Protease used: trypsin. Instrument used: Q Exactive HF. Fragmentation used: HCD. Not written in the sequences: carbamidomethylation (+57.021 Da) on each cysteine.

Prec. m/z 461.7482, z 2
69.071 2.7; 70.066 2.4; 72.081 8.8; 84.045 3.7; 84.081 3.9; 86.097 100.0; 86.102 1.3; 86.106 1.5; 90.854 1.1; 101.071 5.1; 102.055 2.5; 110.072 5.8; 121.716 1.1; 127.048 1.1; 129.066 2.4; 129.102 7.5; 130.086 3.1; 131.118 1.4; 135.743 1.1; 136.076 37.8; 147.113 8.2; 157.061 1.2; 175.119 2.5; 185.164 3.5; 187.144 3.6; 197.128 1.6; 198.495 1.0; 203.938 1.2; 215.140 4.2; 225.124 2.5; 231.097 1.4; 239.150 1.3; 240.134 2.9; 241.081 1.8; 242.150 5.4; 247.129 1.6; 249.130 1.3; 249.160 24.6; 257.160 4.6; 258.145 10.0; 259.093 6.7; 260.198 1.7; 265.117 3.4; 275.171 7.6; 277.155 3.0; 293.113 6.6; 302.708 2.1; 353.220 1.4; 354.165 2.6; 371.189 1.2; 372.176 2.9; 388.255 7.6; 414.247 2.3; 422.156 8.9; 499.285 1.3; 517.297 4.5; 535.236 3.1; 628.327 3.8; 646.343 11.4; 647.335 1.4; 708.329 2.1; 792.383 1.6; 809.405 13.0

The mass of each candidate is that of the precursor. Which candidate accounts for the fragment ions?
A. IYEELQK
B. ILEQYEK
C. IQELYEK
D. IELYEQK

Select A (IYEELQK).

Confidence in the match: 99%
Identified fragments: 84.045 is imm(E-H2O); 84.081 is imm(K-NH3); 86.097 is imm(L/I); 101.071 is imm(Q); 102.055 is imm(E); 129.102 is y1-H2O; 130.086 is y1-NH3; 136.076 is imm(Y); 147.113 is y1; 231.097 is internal EE-CO; 241.081 is internal EE-H2O; 242.150 is internal LQ; 249.160 is a2; 257.160 is y2-H2O; 258.145 is y2-NH3; 259.093 is internal EE; 265.117 is internal YE-CO; 275.171 is y2; 277.155 is b2; 293.113 is internal YE; 354.165 is internal EEL-H2O; 372.176 is internal EEL; 388.255 is y3; 422.156 is internal YEE; 499.285 is y4-H2O; 517.297 is y4; 535.236 is b4; 628.327 is y5-H2O; 646.343 is y5; 792.383 is y6-NH3; 809.405 is y6